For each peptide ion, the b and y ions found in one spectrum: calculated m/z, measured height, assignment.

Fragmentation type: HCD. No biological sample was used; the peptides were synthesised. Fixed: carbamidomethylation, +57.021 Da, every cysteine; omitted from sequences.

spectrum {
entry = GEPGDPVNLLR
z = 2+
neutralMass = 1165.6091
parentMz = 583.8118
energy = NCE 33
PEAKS
175.119 0.050 (y1)
187.071 0.070 (b2)
288.203 0.030 (y2)
356.229 0.090 (y6^2)
401.287 0.030 (y3)
413.743 0.030 (y7^2)
490.780 1.000 (y9^2)
515.330 0.080 (y4)
614.398 0.040 (y5)
711.451 0.900 (y6)
826.478 0.160 (y7)
883.500 0.310 (y8)
980.552 0.210 (y9)
}

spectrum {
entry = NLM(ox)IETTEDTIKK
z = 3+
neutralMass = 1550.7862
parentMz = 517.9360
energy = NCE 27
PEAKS
147.113 0.080 (y1)
228.134 0.200 (b2)
245.173 0.020 (y4^2)
275.208 0.070 (y2)
302.687 0.040 (y5^2)
367.208 0.030 (y6^2)
375.170 0.110 (b3)
388.292 0.030 (y3)
417.732 0.050 (y7^2)
468.256 0.100 (y8^2)
488.254 0.040 (b4)
489.340 0.070 (y4)
532.777 0.140 (y9^2)
589.319 0.430 (y10^2)
604.366 0.140 (y5)
617.296 0.040 (b5)
662.837 1.000 (y11^2)
718.344 0.020 (b6)
719.379 0.150 (y12^2)
733.409 0.130 (y6)
834.457 0.090 (y7)
935.504 0.140 (y8)
1064.547 0.130 (y9)
1177.631 0.020 (y10)
}

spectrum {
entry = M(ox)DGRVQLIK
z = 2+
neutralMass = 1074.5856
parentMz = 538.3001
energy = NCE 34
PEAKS
147.113 0.850 (y1)
260.197 0.360 (y2)
263.070 0.060 (b2)
352.163 0.670 (b6^2)
373.281 0.110 (y3)
407.269 0.800 (y7^2)
408.705 0.290 (b7^2)
464.782 0.020 (y8^2)
476.192 0.020 (b4)
501.340 0.020 (y4)
575.261 0.050 (b5)
600.408 0.030 (y5)
703.319 0.590 (b6)
813.531 0.080 (y7)
816.403 1.000 (b7)
928.557 0.050 (y8)
929.487 0.360 (b8)
}

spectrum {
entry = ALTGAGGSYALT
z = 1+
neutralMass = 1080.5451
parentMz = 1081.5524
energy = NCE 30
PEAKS
185.128 0.289 (b2)
233.150 0.178 (y2)
286.176 0.378 (b3)
343.198 0.333 (b4)
414.235 0.822 (b5)
467.250 0.133 (y4)
471.256 0.378 (b6)
528.278 0.533 (b7)
615.310 0.689 (b8)
668.325 0.222 (y7)
778.373 0.933 (b9)
796.384 0.111 (y9)
849.410 1.000 (b10)
897.431 0.156 (y10)
962.494 0.222 (b11)
}

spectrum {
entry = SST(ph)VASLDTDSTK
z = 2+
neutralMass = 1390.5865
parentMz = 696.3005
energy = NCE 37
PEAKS
147.113 0.170 (y1)
175.071 0.100 (b2)
248.160 0.100 (y2)
335.193 0.260 (y3)
356.085 0.150 (b3)
450.219 0.160 (y4)
551.267 0.360 (y5)
666.294 0.300 (y6)
779.378 0.200 (y7)
866.410 0.670 (y8)
937.447 1.000 (y9)
1036.516 0.190 (y10)
}

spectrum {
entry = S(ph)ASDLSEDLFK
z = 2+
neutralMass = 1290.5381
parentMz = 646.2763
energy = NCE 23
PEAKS
147.113 0.150 (y1)
239.043 0.190 (b2)
294.181 0.160 (y2)
326.075 0.140 (b3)
407.265 0.090 (y3)
441.102 0.250 (b4)
522.292 0.110 (y4)
527.259 0.050 (y9^2)
554.186 0.120 (b5)
651.335 0.200 (y5)
738.367 1.000 (y6)
851.451 0.350 (y7)
966.478 0.430 (y8)
1053.510 0.440 (y9)
}

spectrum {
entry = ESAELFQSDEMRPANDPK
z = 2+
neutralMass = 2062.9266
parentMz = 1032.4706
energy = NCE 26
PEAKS
244.166 1.000 (y2)
641.325 0.031 (y6)
824.393 0.031 (y14^2)
910.891 0.031 (b16^2)
1259.568 0.031 (y11)
1820.776 0.125 (b16)
}

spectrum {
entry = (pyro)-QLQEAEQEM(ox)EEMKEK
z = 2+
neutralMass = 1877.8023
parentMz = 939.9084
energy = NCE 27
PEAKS
147.113 0.020 (y1)
225.123 0.020 (b2)
276.155 0.040 (y2)
353.182 0.120 (b3)
404.250 0.030 (y3)
482.225 0.110 (b4)
535.291 0.040 (y4)
553.262 0.080 (b5)
663.781 0.020 (y10^2)
664.333 0.020 (y5)
682.304 0.030 (b6)
699.300 0.040 (y11^2)
763.821 0.030 (y12^2)
793.376 0.020 (y6)
810.363 0.010 (b7)
827.850 0.020 (y13^2)
940.411 1.000 (y7)
1069.454 0.050 (y8)
1197.513 0.050 (y9)
1326.555 0.060 (y10)
1397.592 0.040 (y11)
1526.635 0.010 (y12)
1732.704 0.020 (b14)
}

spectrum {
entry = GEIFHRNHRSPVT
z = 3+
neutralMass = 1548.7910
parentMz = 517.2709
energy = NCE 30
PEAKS
110.071 0.014 (Imm-H)
120.066 0.225 (y1)
187.071 0.253 (b2)
300.155 0.099 (b3)
316.187 0.014 (y3)
370.696 0.028 (b6^2)
427.717 0.014 (b7^2)
483.765 0.127 (y8^2)
552.294 0.507 (y9^2)
559.320 0.028 (y5)
574.297 0.042 (b9^2)
584.283 0.014 (b5)
617.813 0.099 (b10^2)
625.829 1.000 (y10^2)
666.339 0.028 (b11^2)
682.371 0.817 (y11^2)
696.379 0.028 (y6)
715.874 0.324 (b12^2)
746.892 0.014 (y12^2)
810.422 0.028 (y7)
}

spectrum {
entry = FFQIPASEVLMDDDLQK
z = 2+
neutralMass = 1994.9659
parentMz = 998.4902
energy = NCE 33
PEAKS
147.113 0.030 (y1)
275.171 0.040 (y2)
295.144 0.330 (b2)
388.255 0.050 (y3)
423.203 1.000 (b3)
503.282 0.050 (y4)
536.287 0.090 (b4)
618.309 0.100 (y5)
730.851 0.100 (y13^2)
733.336 0.110 (y6)
787.393 0.010 (y14^2)
864.377 0.180 (y7)
977.461 0.170 (y8)
1076.529 0.110 (y9)
1205.572 0.030 (y10)
1292.604 0.080 (y11)
1363.641 0.040 (y12)
1460.694 0.890 (y13)
1573.778 0.040 (y14)
}

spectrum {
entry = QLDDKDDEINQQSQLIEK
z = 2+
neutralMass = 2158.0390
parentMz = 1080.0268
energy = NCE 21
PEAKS
276.155 0.500 (y2)
844.429 0.500 (y14^2)
845.473 0.500 (y7)
901.942 1.000 (y15^2)
959.455 1.000 (y16^2)
1006.974 1.000 (b17^2)
1087.574 1.000 (y9)
}